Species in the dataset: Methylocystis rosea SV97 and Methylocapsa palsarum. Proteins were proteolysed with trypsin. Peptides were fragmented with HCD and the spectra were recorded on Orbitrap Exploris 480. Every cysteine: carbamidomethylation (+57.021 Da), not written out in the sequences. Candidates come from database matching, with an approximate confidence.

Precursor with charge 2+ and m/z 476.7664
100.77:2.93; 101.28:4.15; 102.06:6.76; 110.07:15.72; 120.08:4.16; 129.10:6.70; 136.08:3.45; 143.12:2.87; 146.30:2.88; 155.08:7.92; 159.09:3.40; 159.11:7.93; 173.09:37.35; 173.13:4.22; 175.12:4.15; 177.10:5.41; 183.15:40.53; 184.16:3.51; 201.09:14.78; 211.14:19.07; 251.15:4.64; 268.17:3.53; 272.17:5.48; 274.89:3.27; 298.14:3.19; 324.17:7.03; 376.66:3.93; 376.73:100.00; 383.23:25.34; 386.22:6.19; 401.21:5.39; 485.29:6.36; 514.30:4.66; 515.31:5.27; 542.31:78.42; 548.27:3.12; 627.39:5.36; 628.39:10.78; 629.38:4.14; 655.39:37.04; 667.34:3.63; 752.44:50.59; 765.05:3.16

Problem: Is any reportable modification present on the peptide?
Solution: None to report.

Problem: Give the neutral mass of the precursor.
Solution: (m/z − 1.00728) × 2 = 951.518 Da.

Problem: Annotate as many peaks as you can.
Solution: y1 175.12, y2 272.17, y3 386.22, y4 485.29, y5 542.31, y6 655.39, y7 752.44, y7++ 376.73, b2 201.09, b3 298.14, a2 173.09, internal-PL-CO 183.15, internal-PL 211.14, internal-PLG 268.17, imm. E 102.06, internal-PL-CO M+1 184.16

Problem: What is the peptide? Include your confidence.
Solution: AEPLGVNPR [0.99]

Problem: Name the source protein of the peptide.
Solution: Penicillin-binding protein 1A (F7D13_13975, A0ABX6ELZ7, Methylocystis rosea), residues 249 to 257; the same sequence is also encoded elsewhere (other genes: 2).

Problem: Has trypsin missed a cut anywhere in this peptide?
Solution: No.